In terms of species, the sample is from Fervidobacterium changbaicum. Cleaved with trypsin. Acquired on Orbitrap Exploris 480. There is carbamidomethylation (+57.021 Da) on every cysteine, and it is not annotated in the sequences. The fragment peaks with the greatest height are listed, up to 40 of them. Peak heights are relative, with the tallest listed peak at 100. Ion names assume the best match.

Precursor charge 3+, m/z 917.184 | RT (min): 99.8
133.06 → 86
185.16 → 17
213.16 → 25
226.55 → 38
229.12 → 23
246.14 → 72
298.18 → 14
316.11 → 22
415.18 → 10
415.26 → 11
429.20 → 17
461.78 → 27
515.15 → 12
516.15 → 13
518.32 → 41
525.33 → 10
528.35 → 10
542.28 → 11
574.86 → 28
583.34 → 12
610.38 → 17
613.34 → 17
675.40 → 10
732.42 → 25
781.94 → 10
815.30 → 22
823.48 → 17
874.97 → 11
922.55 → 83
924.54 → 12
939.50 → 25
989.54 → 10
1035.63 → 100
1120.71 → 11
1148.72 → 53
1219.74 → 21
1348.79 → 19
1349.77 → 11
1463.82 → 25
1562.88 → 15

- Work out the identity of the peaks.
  {"y1": 133.06, "int(LV-CO)": 185.16, "int(LV)": 213.16, "y2-NH3": 229.12, "y2": 246.14, "int(AED)": 316.11, "int(AEDV)": 415.18, "int(VLTT)": 415.26, "int(IAED)": 429.20, "b9^2": 461.78, "b10^2": 518.32, "b11^2": 574.86, "b12^2": 610.38, "b6": 613.34, "b14^2": 732.42, "b15^2": 781.94, "b8": 823.48, "b9": 922.55, "b18^2": 939.50, "b10": 1035.63, "b11": 1148.72, "b12": 1219.74, "b13": 1348.79, "b14": 1463.82, "b15": 1562.88}

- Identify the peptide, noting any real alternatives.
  {"VAQTGRPLVIIAEDVEGEVLTTLVLN": 0.99}

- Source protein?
  Chaperonin GroEL (groL, A0ABX5QTC8), residues 238 to 263.

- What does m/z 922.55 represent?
  What appears at m/z 922.55 is b9, namely the first 9 residues (VAQTGRPLV), charge 1+.

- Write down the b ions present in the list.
  b6, b8, b9, b10, b11, b12, b13, b14, b15 and b18.

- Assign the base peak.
  The peak at m/z 1035.63 comes from b10, that is, the first 10 residues (VAQTGRPLVI), charge 1+.